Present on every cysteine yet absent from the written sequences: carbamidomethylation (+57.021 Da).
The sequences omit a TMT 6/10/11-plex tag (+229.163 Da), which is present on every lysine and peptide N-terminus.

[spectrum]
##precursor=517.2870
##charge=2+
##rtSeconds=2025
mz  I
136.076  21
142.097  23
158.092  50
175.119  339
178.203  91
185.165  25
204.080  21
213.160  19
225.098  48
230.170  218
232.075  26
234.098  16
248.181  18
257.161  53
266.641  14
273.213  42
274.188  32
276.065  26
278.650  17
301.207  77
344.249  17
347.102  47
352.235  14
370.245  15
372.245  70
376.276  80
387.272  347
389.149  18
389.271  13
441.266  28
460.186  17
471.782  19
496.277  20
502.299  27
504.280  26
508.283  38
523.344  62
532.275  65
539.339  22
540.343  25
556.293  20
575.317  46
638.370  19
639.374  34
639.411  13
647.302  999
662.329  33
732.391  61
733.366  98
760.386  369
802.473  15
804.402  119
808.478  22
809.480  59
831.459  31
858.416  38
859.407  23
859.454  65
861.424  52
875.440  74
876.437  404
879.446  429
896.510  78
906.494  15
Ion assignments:
ion	m/z
y1-NH3	158.09
y1	175.12
LV-CO internal	185.17
AC-CO internal	204.08
LV internal	213.16
intact tag	230.17
AC internal	232.08
y2-NH3	257.16
a1	273.21
y2	274.19
CD internal	276.07
b1	301.21
a2	344.25
ACD internal	347.10
y3-NH3	370.25
b2	372.25
y3	387.27
CDL internal	389.15
ACDL internal	460.19
y4	502.30
a3	504.28
p-H2O^2	508.28
b3	532.28
b4	647.30
y5	662.33
a5	732.39
y6	733.37
b5	760.39
a6	831.46
b6	859.45
Peptide matches:
1. AACDLVR (99%)
Mods: only the fixed ones
Calculated mass: 1032.5589 Da
Precursor error: +0.5 ppm
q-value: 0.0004
Protein: Exportin-2 (Cse1l, Q9ERK4)
Residues: 385-391
Species: Mus musculus
Residues whose order the peaks leave open: none

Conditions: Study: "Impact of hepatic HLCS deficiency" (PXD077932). Biological source: Mus musculus. Conditions of this sample: run type: fraction series; material: liver; genotype: Hlcs floxed; time: 24 h fasted; tmt mix: eGFP-injected control and iCre-injected Hlcs liver knockout; fraction: 20. The protein sample was treated with trypsin for digestion. Acquisition: HCD on Orbitrap Fusion Lumos.